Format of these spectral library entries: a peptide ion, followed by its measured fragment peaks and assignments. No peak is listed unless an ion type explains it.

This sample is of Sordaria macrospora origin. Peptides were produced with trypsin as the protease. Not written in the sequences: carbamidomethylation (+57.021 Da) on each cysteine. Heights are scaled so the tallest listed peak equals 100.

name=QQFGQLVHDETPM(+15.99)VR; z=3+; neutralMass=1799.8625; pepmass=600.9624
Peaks
pico m/z 175.119, int. 15 <y1>
pico m/z 186.087, int. 15 <internal-GQ>
pico m/z 211.119, int. 7 <y3^2>
pico m/z 237.134, int. 6 <internal-VH>
pico m/z 239.113, int. 14 <b2-H2O>
pico m/z 240.097, int. 40 <b2-NH3>
pico m/z 253.093, int. 10 <internal-HD>
pico m/z 257.125, int. 5 <b2>
pico m/z 299.172, int. 14 <internal-GQL>
pico m/z 333.156, int. 24 <internal-QFG>
pico m/z 387.169, int. 9 <b3-NH3>
pico m/z 444.187, int. 8 <b4-NH3>
pico m/z 446.240, int. 9 <internal-FGQL>
pico m/z 454.279, int. 15 <y4-CH4SO>
pico m/z 518.273, int. 31 <y4>
pico m/z 555.322, int. 11 <y5-CH4SO>
pico m/z 571.262, int. 19 <b5-H2O>
pico m/z 595.290, int. 28 <p-NH3^3>
pico m/z 619.327, int. 11 <y5>
pico m/z 684.354, int. 45 <b6-H2O>
pico m/z 748.365, int. 22 <y6>
pico m/z 772.877, int. 5 <y13^2>
pico m/z 783.416, int. 29 <b7-H2O>
pico m/z 799.393, int. 41 <y7-CH4SO>
pico m/z 863.392, int. 55 <y7>
pico m/z 936.455, int. 46 <y8-CH4SO>
pico m/z 1000.451, int. 100 <y8>
pico m/z 1035.510, int. 15 <b9-H2O>
pico m/z 1099.511, int. 11 <y9>
pico m/z 1323.648, int. 11 <y11-NH3>
pico m/z 1379.660, int. 9 <y12-H2O>
pico m/z 1397.683, int. 27 <y12>
Certainty: very strong, 99%

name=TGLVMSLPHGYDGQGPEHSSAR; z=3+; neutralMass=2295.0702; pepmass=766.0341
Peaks
pico m/z 175.119, int. 10 <y1>
pico m/z 185.165, int. 7 <internal-LV-CO>
pico m/z 207.125, int. 6 <internal-PH-CO>
pico m/z 213.159, int. 4 <internal-LV>
pico m/z 219.080, int. 8 <internal-MS>
pico m/z 235.119, int. 22 <internal-PH>
pico m/z 270.181, int. 5 <internal-GLV>
pico m/z 272.161, int. 81 <b3>
pico m/z 300.137, int. 4 <internal-VMS-H2O>
pico m/z 318.149, int. 5 <internal-VMS>
pico m/z 333.190, int. 6 <y3>
pico m/z 343.235, int. 12 <a4>
pico m/z 371.229, int. 16 <b4>
pico m/z 420.221, int. 12 <y4>
pico m/z 420.702, int. 4 <y8^2>
pico m/z 557.280, int. 19 <y5>
pico m/z 570.233, int. 12 <internal-PHGYD>
pico m/z 783.374, int. 18 <y7>
pico m/z 789.351, int. 10 <y15-NH3^2>
pico m/z 840.399, int. 20 <y8>
pico m/z 889.404, int. 4 <y17-NH3^2>
pico m/z 963.435, int. 19 <y18^2>
pico m/z 968.451, int. 4 <y9>
pico m/z 1012.979, int. 6 <y19^2>
pico m/z 1025.479, int. 60 <y10>
pico m/z 1140.503, int. 19 <y11>
pico m/z 1303.566, int. 12 <y12>
pico m/z 1360.587, int. 68 <y13>
pico m/z 1497.651, int. 43 <y14>
pico m/z 1576.690, int. 27 <y15-H2O>
pico m/z 1594.700, int. 100 <y15>
pico m/z 1907.857, int. 12 <y18-H2O>
pico m/z 2137.987, int. 6 <y20>
Certainty: very strong, 99%